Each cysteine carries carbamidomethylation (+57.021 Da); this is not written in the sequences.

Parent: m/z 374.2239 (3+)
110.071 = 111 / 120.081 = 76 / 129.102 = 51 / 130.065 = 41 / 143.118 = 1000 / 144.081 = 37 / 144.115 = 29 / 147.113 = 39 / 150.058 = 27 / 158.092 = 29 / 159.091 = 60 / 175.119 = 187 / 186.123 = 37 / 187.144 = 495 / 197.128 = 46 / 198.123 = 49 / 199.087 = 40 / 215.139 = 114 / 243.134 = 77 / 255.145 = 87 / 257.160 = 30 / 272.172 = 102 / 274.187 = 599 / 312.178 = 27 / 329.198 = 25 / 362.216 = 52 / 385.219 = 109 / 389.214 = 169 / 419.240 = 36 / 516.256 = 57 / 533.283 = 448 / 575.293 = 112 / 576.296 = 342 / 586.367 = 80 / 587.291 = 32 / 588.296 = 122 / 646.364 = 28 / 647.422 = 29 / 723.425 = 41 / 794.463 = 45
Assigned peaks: 175.119 [y1]; 110.071 [Imm-H]; 586.367 [y5]; 362.216 [y6(2+)]; 794.463 [y7]; 723.425 [y6]; 158.092 [y1-NH3]
Hits:
* LNVAHNAILR (0.75)
* none of these (0.25)
Observed mass: 1119.650 Da

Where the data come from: The sample under study is from Bos taurus. Conditions of this sample: material: rod outer segment membranes. Proteolysis: trypsin. Instrument = Orbitrap Exploris 480; fragmentation = HCD.